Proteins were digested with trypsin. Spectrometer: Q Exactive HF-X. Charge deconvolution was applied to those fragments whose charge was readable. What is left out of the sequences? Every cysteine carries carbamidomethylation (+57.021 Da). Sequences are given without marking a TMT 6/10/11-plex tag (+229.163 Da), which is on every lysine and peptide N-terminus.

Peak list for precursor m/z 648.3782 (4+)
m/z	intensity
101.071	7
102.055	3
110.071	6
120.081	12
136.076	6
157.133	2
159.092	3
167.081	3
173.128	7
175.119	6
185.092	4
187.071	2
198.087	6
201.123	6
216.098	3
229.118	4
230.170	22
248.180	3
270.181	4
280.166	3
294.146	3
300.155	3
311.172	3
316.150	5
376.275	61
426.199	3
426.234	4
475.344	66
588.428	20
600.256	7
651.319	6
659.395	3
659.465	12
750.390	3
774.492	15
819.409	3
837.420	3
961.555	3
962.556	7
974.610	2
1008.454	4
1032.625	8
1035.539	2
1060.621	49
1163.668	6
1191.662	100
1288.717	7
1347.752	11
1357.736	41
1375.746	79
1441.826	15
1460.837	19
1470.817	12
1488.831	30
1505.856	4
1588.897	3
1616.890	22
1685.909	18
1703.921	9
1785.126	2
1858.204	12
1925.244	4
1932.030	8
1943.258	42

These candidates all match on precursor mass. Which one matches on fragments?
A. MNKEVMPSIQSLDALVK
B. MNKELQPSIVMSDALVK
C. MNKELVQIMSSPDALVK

A fits best.

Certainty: secure
Annotated peaks: y1 376.275; y2 475.344; y3 588.428; y4 659.465; y5 774.492; y7 974.610; b4 961.555; b5 1060.621; b6 1191.662; b7 1288.717; b8 1375.746; b9 1488.831; b10 1616.890; b11 1703.921; b13 1932.030; b8-18 1357.736; b9-18 1470.817; b11-18 1685.909; a5 1032.625; a6 1163.668; a8 1347.752; a9 1460.837; a10 1588.897; PS-18 internal 167.081; SI-28 internal 173.128; PS internal 185.092; DA internal 187.071; QS-18 internal 198.087; SI internal 201.123; QS internal 216.098; EV internal 229.118; LDA internal 300.155; SLD internal 316.150; PSIQ internal 426.234; Imm-Q 101.071; Imm-E 102.055; intact tag 230.170